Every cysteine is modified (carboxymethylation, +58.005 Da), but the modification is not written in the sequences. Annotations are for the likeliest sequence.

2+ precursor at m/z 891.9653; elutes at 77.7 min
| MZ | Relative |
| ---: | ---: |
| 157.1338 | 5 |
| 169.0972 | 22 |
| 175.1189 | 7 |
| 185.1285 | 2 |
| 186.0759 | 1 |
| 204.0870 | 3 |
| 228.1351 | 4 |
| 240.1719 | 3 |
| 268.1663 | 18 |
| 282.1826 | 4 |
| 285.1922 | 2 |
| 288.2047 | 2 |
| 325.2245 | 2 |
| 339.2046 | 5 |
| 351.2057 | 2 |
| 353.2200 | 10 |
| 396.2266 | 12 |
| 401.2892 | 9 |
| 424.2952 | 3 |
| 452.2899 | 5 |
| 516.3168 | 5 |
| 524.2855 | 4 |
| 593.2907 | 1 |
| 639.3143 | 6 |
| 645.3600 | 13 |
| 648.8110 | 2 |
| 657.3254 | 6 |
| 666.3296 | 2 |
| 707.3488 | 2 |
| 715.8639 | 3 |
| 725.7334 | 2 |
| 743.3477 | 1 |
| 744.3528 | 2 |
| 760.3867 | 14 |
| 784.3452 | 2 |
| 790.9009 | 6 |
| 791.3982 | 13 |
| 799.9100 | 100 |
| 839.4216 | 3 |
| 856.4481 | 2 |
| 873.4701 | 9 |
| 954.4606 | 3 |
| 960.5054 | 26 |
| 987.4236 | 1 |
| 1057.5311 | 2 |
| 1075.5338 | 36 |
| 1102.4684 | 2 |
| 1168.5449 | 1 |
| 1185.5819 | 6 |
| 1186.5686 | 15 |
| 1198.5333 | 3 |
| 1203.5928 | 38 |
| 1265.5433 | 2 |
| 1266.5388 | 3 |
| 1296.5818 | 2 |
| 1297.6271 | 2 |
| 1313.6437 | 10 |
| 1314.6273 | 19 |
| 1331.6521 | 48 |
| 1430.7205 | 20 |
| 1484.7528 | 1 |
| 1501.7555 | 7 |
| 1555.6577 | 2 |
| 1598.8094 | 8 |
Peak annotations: 175.1189 y1; 288.2047 y2; 401.2892 y3; 516.3168 y4; 645.3600 y5; 760.3867 y6; 873.4701 y7; 960.5054 y8; 1075.5338 y9; 1203.5928 y10; 1331.6521 y11; 666.3296 y11(2+); 1430.7205 y12; 715.8639 y12(2+); 1501.7555 y13; 1598.8094 y14; 799.9100 y14(2+); 856.4481 y15(2+); 185.1285 b2; 282.1826 b3; 353.2200 b4; 452.2899 b5; 1057.5311 y9-H2O; 1185.5819 y10-H2O; 1186.5686 y10-NH3; 593.2907 y10-H2O(2+); 1313.6437 y11-H2O; 1314.6273 y11-NH3; 657.3254 y11-H2O(2+); 707.3488 y12-NH3(2+); 790.9009 y14-H2O(2+); 791.3982 y14-NH3(2+); 157.1338 a2; 325.2245 a4; 424.2952 a5; 169.0972 int PA; 228.1351 int VQ; 268.1663 int PAV; 396.2266 int PAVQ; 524.2855 int PAVQQ; 639.3143 int PAVQQD
Peptide call: ALPAVQQDSLDEDLIR
ID confidence: confident
PTMs: none
Molecular formula: C76H127N21O28
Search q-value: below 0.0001

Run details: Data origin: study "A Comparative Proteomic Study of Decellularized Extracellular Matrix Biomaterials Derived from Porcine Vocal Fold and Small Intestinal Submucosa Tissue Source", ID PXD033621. In terms of species, the sample is from Sus scrofa. Sample conditions: material: vocal fold; treatment: decellularized. Digestion enzyme: trypsin. Analysis was carried out on Orbitrap Fusion.